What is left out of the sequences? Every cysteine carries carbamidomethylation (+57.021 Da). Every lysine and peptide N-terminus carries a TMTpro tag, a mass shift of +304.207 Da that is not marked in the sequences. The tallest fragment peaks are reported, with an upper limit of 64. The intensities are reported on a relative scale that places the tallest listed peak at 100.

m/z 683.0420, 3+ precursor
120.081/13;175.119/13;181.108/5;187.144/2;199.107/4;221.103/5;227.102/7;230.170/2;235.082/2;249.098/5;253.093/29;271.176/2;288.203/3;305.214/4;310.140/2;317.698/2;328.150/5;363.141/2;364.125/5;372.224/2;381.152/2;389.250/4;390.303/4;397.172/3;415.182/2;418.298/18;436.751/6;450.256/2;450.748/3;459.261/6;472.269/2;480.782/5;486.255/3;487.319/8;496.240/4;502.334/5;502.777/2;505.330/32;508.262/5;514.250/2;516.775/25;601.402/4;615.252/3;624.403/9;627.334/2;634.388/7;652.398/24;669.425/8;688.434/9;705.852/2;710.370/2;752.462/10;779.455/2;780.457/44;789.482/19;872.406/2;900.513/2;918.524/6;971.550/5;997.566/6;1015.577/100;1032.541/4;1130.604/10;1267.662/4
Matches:
1) LSFQHDPETSVLTLR | 99%
Elemental formula: C85[13C]7H148N22[15N]2O28
Explained intensity: 85%
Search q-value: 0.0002
Stretches of unproven order: none
Marked peaks:
120.081: immonium F
175.119: y1
199.107: int PE-CO
227.102: int PE
253.093: int HD
271.176: y2-NH3
288.203: y2
305.214: intact tag
310.140: int PET-H2O
328.150: int PET
372.224: y3-NH3
381.152: int QHD
389.250: y3
390.303: a1
415.182: int PETS
418.298: b1
450.256: b5-H2O++
450.748: b5-NH3++
459.261: b5++
487.319: b2-H2O
502.334: y4
505.330: b2
508.262: b6-NH3++
514.250: int PETSV
516.775: b6++
601.402: y5
624.403: a3
627.334: int PETSVL
634.388: b3-H2O
652.398: b3
688.434: y6
752.462: a4
780.457: b4
789.482: y7
900.513: y8-H2O
918.524: y8
997.566: y9-H2O
1015.577: y9
1032.541: b6
1130.604: y10
1267.662: y11

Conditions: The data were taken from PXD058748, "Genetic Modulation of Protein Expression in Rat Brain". Sample organism: Rattus norvegicus. Conditions of this sample: material: whole brain. Proteolysis: trypsin. Fragmentation was carried out by HCD, with Orbitrap Fusion as the instrument.